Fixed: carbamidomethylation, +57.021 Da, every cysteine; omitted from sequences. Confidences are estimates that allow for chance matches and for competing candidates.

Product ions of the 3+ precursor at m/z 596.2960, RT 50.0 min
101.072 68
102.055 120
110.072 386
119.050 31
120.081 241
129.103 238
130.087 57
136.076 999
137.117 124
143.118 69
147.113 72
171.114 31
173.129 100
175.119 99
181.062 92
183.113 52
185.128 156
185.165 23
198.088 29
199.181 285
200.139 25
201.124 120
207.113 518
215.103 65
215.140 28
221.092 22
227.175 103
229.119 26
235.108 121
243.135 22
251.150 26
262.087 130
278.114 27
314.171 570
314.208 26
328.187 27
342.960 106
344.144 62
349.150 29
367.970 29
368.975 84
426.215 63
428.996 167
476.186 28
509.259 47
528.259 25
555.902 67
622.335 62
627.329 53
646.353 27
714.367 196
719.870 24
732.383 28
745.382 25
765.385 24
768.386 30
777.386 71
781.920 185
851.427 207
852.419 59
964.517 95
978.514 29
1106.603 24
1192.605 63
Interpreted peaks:
102.055 imm. E
110.072 imm. H
136.076 imm. Y
185.128 y1
199.181 II-28 internal
201.124 DI-28 internal
207.113 a2
215.103 y3^2
227.175 II internal
229.119 DI internal
235.108 b2
251.150 IH internal
262.087 NM[+15.9949] internal
278.114 YN internal
314.171 y2
328.187 VDI internal
344.144 VDE internal
349.150 b3
426.215 y7^2
528.259 y4
627.329 y5
646.353 y11^2
714.367 y6
719.870 y12^2
768.386 y13-17^2
851.427 y7
964.517 y8
1192.605 y10
Matches:
#1 AYNM[+15.9949]VDIIHSVVDER[+10.0083] | 99%
Modifications: oxidation on M4 and a heavy SILAC label on R15; Chemical formula: C70[13C]6H121N17[15N]4O26S; Matched intensity: 65%; Bond coverage: 12 of 14; Protein: Propionyl-CoA carboxylase beta chain, mitochondrial (PCCB, P05166); Protein positions: 313-327; Observed mass: 1785.866 Da; Residues the ladder does not order: A1-Y2, D6-I7

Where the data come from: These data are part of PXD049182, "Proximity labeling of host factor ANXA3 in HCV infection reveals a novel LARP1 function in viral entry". Sample details: organism: Homo sapiens; hepatitis C virus; strain: Huh7.5; material: cell lysate streptavidin pull-down; extract: biotinylated proteins, streptavidin enrichment, in-gel trypsin digest. Cleaved with trypsin. The measurements used Q Exactive as the mass spectrometer and HCD for fragmentation.